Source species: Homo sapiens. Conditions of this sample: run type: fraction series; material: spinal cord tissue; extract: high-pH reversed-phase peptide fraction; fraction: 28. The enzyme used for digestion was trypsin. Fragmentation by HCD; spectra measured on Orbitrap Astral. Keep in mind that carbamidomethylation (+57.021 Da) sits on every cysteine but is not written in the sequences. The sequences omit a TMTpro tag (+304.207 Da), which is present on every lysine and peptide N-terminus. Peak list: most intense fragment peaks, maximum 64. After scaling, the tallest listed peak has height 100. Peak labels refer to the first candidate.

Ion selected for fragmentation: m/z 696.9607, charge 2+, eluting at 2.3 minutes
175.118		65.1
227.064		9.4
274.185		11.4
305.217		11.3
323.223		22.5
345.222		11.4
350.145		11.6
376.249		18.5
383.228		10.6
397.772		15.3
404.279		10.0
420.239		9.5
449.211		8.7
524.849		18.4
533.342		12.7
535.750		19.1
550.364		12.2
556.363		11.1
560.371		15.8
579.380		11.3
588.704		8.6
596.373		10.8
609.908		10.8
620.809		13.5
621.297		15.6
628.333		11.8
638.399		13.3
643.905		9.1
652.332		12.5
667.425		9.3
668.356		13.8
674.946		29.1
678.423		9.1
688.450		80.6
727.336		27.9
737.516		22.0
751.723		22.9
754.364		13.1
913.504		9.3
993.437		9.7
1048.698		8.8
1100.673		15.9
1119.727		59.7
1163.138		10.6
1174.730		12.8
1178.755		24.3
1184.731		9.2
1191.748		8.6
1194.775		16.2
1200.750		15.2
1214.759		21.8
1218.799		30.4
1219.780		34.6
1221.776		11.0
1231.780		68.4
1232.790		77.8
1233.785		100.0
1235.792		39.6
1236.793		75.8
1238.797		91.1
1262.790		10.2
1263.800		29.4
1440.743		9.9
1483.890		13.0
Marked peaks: 175.118 is y1, 274.185 is y2, 345.222 is y3, 737.516 is b1, 1048.698 is b4, 524.849 is b4^2, 1119.727 is b5, 560.371 is b5^2, 1218.799 is b6, 609.908 is b6^2, 638.399 is y6-H2O, 688.450 is parent-NH3^2, 383.228 is TPIA internal
Candidate: KTPIAVR (prob. 0.75); alternatively other (prob. 0.25)
Measured neutral mass: 1391.907 Da